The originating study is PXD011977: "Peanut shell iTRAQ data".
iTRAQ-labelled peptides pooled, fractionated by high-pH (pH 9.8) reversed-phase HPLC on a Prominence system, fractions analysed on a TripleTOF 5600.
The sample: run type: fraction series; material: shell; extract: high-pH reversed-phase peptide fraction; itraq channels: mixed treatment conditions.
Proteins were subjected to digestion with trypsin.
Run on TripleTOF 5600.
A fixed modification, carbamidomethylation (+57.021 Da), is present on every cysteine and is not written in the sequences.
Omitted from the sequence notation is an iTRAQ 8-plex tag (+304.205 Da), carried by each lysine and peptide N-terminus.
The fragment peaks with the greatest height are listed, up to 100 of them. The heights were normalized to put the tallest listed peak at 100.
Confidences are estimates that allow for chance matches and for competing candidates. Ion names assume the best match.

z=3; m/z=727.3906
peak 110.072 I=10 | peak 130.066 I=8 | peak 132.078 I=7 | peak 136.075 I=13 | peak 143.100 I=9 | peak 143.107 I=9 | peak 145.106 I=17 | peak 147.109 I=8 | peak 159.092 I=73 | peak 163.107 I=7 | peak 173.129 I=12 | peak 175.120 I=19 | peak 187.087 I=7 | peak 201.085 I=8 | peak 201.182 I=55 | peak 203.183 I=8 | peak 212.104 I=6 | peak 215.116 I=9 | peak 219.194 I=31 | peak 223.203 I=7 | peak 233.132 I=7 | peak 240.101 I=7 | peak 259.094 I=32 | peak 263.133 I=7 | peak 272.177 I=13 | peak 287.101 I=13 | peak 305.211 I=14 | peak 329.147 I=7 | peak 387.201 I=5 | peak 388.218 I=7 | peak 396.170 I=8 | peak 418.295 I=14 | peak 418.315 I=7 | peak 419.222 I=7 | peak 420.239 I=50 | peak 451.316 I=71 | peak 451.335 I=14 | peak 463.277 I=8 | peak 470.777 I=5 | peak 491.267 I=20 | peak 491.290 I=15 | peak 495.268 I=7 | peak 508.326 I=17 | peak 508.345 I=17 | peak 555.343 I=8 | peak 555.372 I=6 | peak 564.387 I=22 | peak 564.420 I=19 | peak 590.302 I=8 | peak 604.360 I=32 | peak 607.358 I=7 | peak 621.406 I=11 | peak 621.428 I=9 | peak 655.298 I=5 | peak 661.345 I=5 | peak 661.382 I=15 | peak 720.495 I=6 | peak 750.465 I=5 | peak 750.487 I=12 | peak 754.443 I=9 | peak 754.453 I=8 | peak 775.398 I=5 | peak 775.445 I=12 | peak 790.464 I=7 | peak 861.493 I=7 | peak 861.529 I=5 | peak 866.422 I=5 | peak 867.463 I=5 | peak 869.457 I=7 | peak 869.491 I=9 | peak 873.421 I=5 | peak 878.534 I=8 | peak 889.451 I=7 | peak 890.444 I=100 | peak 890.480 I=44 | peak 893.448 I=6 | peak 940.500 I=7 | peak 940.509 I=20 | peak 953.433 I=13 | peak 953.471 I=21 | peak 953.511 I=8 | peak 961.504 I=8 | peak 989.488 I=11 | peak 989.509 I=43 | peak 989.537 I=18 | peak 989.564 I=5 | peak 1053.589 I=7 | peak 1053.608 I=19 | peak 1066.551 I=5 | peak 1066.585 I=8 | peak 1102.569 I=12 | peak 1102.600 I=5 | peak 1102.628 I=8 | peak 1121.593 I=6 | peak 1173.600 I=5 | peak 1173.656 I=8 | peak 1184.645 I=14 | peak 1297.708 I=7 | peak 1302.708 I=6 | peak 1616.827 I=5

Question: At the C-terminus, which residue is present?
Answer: That is lysine (K).

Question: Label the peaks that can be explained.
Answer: y1 = 451.316; y2 = 564.387; y3 = 750.487; y4 = 878.534; b1 = 420.239; b2 = 491.267; b3 = 604.360; b4 = 661.382; b5 = 775.445; b6 = 890.444; b7 = 989.509; b8 = 1102.600; b9 = 1173.656; b10 = 1302.708; b12 = 1616.827; y4-NH3 = 861.529; y5-H2O = 989.564; b6-NH3 = 873.421; a2 = 463.277; int. GND = 287.101; int. NDV = 329.147; imm. W = 159.092; tag ion = 305.211

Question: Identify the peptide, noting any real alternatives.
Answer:
1. DALGNDVLAEQWLK: 99%

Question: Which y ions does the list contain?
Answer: y1, y2, y3 and y4.

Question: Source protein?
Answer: plastoquinol--plastocyanin reductase (Ahy_B08g093619, A0A444Y6R9), residues 150 to 163.